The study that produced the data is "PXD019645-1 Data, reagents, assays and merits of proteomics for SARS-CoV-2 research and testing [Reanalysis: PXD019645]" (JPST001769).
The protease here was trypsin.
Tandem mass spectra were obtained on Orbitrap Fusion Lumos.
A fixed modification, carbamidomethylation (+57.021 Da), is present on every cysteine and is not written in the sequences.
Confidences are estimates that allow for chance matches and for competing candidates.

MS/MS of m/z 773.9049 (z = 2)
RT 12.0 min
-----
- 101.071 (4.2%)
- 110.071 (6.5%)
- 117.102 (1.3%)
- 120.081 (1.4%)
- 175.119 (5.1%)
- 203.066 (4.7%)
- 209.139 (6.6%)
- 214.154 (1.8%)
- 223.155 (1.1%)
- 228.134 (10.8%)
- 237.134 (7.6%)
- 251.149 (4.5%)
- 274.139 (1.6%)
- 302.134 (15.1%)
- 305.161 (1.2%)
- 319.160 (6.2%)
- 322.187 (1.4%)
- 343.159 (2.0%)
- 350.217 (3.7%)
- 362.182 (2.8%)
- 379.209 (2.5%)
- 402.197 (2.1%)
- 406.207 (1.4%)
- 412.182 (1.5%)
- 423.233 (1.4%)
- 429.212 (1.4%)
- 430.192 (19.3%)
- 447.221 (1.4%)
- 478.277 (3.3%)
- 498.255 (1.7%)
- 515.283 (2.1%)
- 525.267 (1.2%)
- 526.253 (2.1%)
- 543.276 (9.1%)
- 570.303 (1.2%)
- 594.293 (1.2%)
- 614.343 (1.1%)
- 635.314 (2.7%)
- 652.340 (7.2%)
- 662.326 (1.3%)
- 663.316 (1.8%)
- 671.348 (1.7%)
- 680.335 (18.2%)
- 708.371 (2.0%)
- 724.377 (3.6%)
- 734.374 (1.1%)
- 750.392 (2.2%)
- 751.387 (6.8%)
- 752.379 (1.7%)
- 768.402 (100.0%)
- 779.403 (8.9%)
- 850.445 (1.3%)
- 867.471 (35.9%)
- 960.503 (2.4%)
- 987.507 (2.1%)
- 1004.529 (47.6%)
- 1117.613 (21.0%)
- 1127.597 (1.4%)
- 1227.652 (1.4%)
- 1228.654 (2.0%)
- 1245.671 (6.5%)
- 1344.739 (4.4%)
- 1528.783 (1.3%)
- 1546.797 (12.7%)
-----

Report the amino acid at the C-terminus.
Arginine [R].

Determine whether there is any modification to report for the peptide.
No.

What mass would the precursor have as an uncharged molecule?
1545.795 Da, calculated as (m/z − 1.00728) × 2.

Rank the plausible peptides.
* SDVQIHVPTFTFR - 0.99

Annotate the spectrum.
101.07 = immonium Q, 110.07 = immonium H, 120.08 = immonium F, 175.12 = y1, 203.07 = b2, 209.14 = internal-HV-CO, 223.16 = internal-IH-CO, 228.13 = internal-VQ, 237.13 = internal-HV, 251.15 = internal-IH, 274.14 = a3, 302.13 = b3, 305.16 = y2-NH3, 322.19 = y2, 343.16 = internal-DVQ, 350.22 = internal-IHV, 379.21 = internal-QIH, 402.20 = a4, 406.21 = y3-NH3, 412.18 = b4-H2O, 423.23 = y3, 430.19 = b4, 447.22 = internal-PTFT, 478.28 = internal-VQIH, 515.28 = a5, 525.27 = b5-H2O, 526.25 = b5-NH3, 543.28 = b5, 570.30 = y4, 594.29 = internal-PTFTF, 652.34 = a6, 662.33 = b6-H2O, 671.35 = y5, 680.34 = b6, 750.39 = y6-H2O, 768.40 = y6, 779.40 = b7, 850.45 = y7-NH3, 867.47 = y7, 987.51 = y8-NH3, 1004.53 = y8, 1117.61 = y9, 1227.65 = y10-H2O, 1228.65 = y10-NH3, 1245.67 = y10, 1344.74 = y11, 1546.80 = p

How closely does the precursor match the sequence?
The calculated m/z is 773.9043, so the error is +0.8 ppm.

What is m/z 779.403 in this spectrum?
m/z 779.403 represents b7, namely the first 7 residues (SDVQIHV), charge 1+.

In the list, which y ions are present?
y1, y2, y3, y4, y5, y6, y7, y8, y9, y10 and y11.